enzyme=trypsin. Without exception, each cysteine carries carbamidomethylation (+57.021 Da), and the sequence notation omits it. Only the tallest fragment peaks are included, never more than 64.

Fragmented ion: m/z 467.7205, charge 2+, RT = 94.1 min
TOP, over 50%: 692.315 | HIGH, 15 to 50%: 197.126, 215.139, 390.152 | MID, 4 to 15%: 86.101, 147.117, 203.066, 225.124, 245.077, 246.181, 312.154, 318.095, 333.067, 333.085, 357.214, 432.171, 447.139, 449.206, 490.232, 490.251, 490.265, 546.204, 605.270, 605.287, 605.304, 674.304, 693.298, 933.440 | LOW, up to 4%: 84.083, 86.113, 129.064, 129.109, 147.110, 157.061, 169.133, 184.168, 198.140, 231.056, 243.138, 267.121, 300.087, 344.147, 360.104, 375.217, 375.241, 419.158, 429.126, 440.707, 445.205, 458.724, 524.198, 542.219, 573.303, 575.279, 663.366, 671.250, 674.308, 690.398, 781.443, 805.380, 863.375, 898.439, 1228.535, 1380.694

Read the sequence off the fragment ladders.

The precursor is at m/z 467.7205, its charge is 2+, and its neutral mass is 933.426 Da.

With water plus a proton (19.018) as the starting point, the y ladder from the C-terminus reads:
y2 246.181: +227.163 = possibly K + V
y3 375.217: +129.036 = E
y4 490.251: +115.034 = D
y5 605.270: +115.019 = D
y6 692.315: +87.045 = S
y7 805.380: +113.065 = L/I
Step from the last y ion to MH+: 129.05 = E

What the steps support is ELSDDE{227.163}; they leave the rest open. Read L as L or I.

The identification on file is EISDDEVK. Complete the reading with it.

227.163: VK, 227.163 by calculation
Total: 933.429 Da calculated, 933.426 Da from the precursor.

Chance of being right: 0.99
Peak assignments: 203.066 int SD | 215.139 a2 | 225.124 b2-H2O | 243.138 b2 | 245.077 int DE | 246.181 y2 | 312.154 b3-H2O | 318.095 int SDD | 344.147 int DEV | 357.214 y3-H2O | 360.104 int DDE | 375.217 y3 | 458.724 precursor-H2O++ | 490.251 y4 | 542.219 b5-H2O | 605.270 y5 | 671.250 b6-H2O | 674.304 y6-H2O | 692.315 y6 | 805.380 y7